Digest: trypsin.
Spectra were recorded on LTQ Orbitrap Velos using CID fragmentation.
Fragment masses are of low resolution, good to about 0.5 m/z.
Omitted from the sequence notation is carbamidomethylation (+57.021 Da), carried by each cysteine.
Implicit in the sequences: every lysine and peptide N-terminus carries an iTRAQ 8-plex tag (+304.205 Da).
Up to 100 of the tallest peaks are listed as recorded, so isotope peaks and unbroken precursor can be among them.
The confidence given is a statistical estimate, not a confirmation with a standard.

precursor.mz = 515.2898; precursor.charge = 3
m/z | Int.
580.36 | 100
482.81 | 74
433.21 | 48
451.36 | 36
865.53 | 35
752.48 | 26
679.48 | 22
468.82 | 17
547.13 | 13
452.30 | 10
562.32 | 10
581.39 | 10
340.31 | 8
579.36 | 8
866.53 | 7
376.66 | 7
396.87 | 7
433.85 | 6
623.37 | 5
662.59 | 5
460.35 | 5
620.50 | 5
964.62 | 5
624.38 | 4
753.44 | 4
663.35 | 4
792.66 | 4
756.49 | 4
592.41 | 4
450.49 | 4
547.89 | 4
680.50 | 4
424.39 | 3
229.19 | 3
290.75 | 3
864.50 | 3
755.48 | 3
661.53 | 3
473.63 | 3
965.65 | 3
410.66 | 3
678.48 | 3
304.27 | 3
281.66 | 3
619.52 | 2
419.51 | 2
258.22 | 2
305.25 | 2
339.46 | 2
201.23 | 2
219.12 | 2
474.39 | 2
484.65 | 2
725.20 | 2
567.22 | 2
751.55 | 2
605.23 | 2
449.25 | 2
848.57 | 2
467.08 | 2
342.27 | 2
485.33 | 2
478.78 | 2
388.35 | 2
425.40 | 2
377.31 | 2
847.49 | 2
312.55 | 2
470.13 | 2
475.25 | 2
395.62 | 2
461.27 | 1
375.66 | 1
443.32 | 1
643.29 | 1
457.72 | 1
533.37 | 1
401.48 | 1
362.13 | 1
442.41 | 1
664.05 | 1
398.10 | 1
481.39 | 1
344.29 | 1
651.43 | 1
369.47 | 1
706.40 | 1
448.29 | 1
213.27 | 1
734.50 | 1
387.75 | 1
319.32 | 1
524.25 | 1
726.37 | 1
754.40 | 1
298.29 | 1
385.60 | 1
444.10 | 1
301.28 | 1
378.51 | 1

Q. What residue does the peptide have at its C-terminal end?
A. Residue: lysine (K).

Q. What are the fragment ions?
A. y(1) +K = 451.36, y(2) +E = 580.36, y(3) +V = 679.48, y(3)^2 = 340.31, y(4) +L = 792.66, y(4)^2 = 396.87, y(7)^2 +DGQ = 547.13, b(4) = 752.48, b(5) +L = 865.53, b(5)^2 = 433.21, b(6) +V = 964.62, b(6)^2 = 482.81, y(2)-H2O = 562.32, y(3)-H2O = 661.53, y(2) isotope = 581.39, y(3) isotope = 680.50, b(4) isotope = 753.44, b(5) isotope = 866.53, b(6) isotope = 965.65

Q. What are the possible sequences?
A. M[Oxidation]DGQLVEK - very high, 99%

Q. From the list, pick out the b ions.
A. b4, b5 and b6.

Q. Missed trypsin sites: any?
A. None were missed.

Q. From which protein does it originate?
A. Multiple inositol polyphosphate phosphatase 1 (Minpp1, O35217, Rattus norvegicus), residues 136 to 143 (other genes whose proteins hold it: 2).

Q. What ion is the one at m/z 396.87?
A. For m/z 396.87, the assignment is y(4)^2: the last 4 residues (LVEK), charge 2+.